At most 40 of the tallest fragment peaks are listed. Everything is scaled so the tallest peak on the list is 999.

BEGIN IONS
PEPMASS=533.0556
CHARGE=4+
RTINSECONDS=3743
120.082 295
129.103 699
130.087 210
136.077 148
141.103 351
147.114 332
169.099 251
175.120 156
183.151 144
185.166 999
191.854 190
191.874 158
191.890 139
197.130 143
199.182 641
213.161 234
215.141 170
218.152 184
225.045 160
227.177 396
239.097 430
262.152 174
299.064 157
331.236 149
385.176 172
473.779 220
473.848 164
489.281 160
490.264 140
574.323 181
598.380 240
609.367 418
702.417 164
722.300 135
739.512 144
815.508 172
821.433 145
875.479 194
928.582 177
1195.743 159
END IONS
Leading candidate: VLPASELSDPGLLLKQDLAK, carrying a sodium ion in place of a proton (+21.982 Da) at an undetermined site
Confidence in the match: 0.40
Other candidates: none
Neutral mass: 2128.193 Da
Labelled peaks: {"129.103": "y1-18", "130.087": "y1-17", "147.114": "y1", "185.166": "a2", "213.161": "b2", "218.152": "y2", "331.236": "y3", "385.176": "int PASE", "574.323": "y5", "598.380": "y11^2+", "702.417": "y6", "815.508": "y7", "928.582": "y8", "1195.743": "y11"}

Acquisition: Origin (species): Homo sapiens. Sample conditions: strain: HEK293T; material: cells; genotype: stable expression of C-terminal SFB-tagged SLX4IP; treatment: untreated; extract: tandem affinity purification (streptavidin and S-protein beads). The peptides come from proteins digested with trypsin. MS/MS on Q Exactive, fragmentation by HCD.